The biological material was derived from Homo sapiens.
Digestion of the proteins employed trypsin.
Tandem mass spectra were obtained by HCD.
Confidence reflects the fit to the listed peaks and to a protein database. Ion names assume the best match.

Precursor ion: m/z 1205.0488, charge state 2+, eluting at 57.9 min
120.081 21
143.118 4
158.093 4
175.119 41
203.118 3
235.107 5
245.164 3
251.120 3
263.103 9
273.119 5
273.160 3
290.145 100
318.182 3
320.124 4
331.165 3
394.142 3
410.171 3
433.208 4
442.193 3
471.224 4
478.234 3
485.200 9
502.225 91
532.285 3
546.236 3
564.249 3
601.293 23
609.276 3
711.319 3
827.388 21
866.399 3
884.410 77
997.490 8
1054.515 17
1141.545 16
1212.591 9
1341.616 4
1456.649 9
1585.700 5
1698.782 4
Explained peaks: 290.145 = y(2); 502.225 = y(4); 884.410 = y(8); 175.119 = y(1); 601.293 = y(5); 120.081 = imm(F); 827.388 = y(7); 1054.515 = y(10); 1141.545 = y(11); 1212.591 = y(12); 263.103 = int. FD; 485.200 = y(4)-NH3; 1456.649 = y(14); 997.490 = y(9); 1585.700 = y(15); 273.119 = y(2)-NH3; 235.107 = int. FD-CO; 1698.782 = y(16); 433.208 = b(4); 143.118 = a(2); 158.093 = y(1)-NH3; 1341.616 = y(13); 410.171 = int. FDF; 394.142 = int. DFM; 711.319 = b(6); 318.182 = b(3); 866.399 = y(8)-H2O
Shortlist:
1. GLFDFMLEDEASGIGPEVPDDR (0.90)
2. GLFDMFLEDEASGIGPEVPDDR (0.10)
These differ by one swap of neighbours.
Modified residues: none | Calculated monoisotopic mass: 2408.0842 Da | Species: Homo sapiens